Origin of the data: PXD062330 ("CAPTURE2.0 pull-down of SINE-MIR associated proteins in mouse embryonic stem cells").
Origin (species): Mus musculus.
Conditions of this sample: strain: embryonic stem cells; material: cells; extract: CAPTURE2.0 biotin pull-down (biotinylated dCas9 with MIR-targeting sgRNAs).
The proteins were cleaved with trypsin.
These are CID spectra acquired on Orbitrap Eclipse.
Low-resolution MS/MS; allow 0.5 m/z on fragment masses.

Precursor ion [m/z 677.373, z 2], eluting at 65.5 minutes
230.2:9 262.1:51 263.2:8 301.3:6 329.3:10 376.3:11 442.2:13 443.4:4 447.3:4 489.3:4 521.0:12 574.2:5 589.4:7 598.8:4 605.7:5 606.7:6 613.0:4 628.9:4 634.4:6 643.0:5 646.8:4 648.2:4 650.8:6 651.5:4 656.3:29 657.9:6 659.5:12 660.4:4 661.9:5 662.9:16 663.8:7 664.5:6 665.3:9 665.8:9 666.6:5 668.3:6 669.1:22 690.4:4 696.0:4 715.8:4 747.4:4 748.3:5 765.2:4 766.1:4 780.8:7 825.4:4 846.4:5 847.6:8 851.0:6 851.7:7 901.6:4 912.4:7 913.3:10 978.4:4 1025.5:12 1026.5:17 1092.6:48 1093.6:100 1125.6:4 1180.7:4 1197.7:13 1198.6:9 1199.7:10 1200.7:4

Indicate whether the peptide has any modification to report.
Yes, this peptide carries a TMT 6/10/11-plex tag on the N-terminus.

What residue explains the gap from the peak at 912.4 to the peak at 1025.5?
A difference of 113.1 is observed; it matches leucine or isoleucine (L/I), residue mass 113.1.

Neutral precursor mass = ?
It comes to 1352.731 Da, via (m/z − 1.00728) × 2.

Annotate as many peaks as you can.
262.1,y2
912.4,y8
1025.5,y9
329.3,b1
442.2,b2
589.4,b3
690.4,b4
846.4,b6
1092.6,b8
748.3,y7-NH3
301.3,a1
668.3,p-H2O++
669.1,p-NH3++
443.4,b2 isotope

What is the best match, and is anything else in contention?
(+229.16)-VLFTGVMDSR (0.99)

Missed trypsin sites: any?
It has none.

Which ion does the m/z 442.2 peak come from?
The peak at m/z 442.2 is b2: the first 2 residues (VL), charge 1+.